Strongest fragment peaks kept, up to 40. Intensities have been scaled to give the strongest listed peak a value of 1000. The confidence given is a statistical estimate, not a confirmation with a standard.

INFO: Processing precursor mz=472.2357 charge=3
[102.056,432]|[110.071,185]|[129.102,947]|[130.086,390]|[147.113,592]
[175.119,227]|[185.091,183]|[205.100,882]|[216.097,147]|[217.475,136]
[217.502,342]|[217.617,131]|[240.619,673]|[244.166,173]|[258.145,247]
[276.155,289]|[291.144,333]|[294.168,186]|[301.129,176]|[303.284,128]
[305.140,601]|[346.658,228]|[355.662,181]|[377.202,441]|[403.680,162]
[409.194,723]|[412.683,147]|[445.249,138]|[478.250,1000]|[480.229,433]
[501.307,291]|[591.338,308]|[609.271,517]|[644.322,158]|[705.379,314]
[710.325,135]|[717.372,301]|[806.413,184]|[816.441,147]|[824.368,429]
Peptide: RHDAETNITTEK
Confidence: 99%
Could also be: none in contention
Mods: none | Chemical formula: C57H95N19O23 | Mass error: +0.3 ppm | Matched intensity: 79% | Backbone bonds with an ion: 10 of 11 | Residues whose order the peaks leave open: R1-H2
What each peak is: 147.11: y1; 276.16: y2; 377.20: y3; 478.25: y4; 591.34: y5; 705.38: y6; 806.41: y7; 294.17: b2; 409.19: b3; 205.10: b3^2; 480.23: b4; 240.62: b4^2; 609.27: b5; 305.14: b5^2; 710.33: b6; 355.66: b6^2; 824.37: b7; 412.68: b7^2; 129.10: y1-H2O; 130.09: y1-NH3; 258.15: y2-H2O; 346.66: b6-H2O^2; 403.68: b7-H2O^2; 216.10: int TN; 102.06: immonium E; 110.07: immonium H

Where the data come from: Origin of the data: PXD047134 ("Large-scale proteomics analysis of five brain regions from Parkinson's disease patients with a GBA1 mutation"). Organism: Homo sapiens. The sample: material: brain tissue; clinical group: control. The digest was prepared with trypsin. The fragmentation method was HCD, and the measurements were made on Q Exactive HF.